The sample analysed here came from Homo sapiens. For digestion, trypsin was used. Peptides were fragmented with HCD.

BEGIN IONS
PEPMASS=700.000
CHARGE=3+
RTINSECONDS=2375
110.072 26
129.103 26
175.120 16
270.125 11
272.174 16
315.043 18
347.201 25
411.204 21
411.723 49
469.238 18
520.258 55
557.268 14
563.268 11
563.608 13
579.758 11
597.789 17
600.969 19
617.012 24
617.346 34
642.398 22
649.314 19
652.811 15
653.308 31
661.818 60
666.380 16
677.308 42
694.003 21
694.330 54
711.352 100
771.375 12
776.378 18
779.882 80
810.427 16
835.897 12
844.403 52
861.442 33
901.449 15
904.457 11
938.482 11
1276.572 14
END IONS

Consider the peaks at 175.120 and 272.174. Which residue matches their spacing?
A residue mass of 97.053, that of proline (P), matches the observed gap of 97.054.

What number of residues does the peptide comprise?
Length: 16 residues.

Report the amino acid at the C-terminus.
Arginine, i.e. R.

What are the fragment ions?
175.12 -> y1; 272.17 -> y2; 347.20 -> y5(2+); 411.72 -> y6(2+); 469.24 -> y7(2+); 597.79 -> y9(2+); 661.82 -> y10(2+); 711.35 -> y11(2+); 779.88 -> y12(2+); 844.40 -> y13(2+); 563.27 -> y13(3+); 600.97 -> y14(3+); 411.20 -> b3; 677.31 -> b5; 776.38 -> b6; 1276.57 -> b10; 652.81 -> y10-18(2+); 653.31 -> y10-17(2+); 771.38 -> y12-17(2+); 835.90 -> y13-17(2+); 270.13 -> a2; 649.31 -> a5; 694.00 -> p-18(3+); 694.33 -> p-17(3+); 110.07 -> immonium H; 563.61 -> y13(3+) isotope

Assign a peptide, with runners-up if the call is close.
[Gln->pyro-Glu]-QWLEHVQQEDEHQRPR (0.99)